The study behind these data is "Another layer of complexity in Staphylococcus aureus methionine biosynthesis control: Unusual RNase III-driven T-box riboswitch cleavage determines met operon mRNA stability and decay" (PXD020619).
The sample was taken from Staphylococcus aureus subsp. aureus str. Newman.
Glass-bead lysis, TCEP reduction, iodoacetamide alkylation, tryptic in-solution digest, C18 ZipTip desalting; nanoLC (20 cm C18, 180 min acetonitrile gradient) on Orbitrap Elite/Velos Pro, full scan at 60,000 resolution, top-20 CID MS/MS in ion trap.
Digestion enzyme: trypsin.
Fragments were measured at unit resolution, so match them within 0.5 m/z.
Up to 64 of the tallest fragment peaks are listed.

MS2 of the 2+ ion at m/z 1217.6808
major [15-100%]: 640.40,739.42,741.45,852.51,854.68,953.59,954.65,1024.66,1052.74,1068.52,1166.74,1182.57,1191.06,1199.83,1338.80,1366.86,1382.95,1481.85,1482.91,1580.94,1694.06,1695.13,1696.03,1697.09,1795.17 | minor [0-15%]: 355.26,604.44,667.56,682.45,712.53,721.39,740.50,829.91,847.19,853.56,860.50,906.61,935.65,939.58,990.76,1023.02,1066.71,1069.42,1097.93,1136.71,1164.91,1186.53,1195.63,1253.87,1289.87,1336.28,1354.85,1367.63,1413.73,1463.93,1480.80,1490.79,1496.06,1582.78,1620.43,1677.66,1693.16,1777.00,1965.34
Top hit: R(+10)VSGITDLSINSIDVLTGLDTVK(+8)
Assignment confidence: confident
PTMs: a heavy SILAC label on R1 and a heavy SILAC label on K23 | Theoretical neutral mass: 2433.3445 Da | Explained intensity: 72% | Bonds covered: 13 of 22 | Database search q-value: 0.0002 | Protein match: Adenylosuccinate synthetase (purA, P65884) | Taxon: Staphylococcus aureus | Measured neutral mass: 2433.347 Da | Stretches of unproven order: R1-D7, G18-L19, T21-K23
Explained peaks: y3 (355.26), y6 (640.40), b7-H2O (721.39), b7 (739.42), b7+i (740.50), y7 (741.45), b8 (852.51), b8+i (853.56), y8 (854.68), y9-H2O (935.65), b9 (939.58), y9 (953.59), y9+i (954.65), a10 (1024.66), b10 (1052.74), y10 (1068.52), y10+i (1069.42), b11 (1166.74), b12 (1253.87), a13 (1338.80), b13 (1366.86), y13 (1382.95), b14-H2O (1463.93), b14 (1481.85), b14+i (1482.91), y14 (1496.06), b15 (1580.94), y15 (1582.78), b16 (1694.06), b16+i (1695.13), y16 (1696.03), y16+i (1697.09), b17-H2O (1777.00), b17 (1795.17), b19 (1965.34)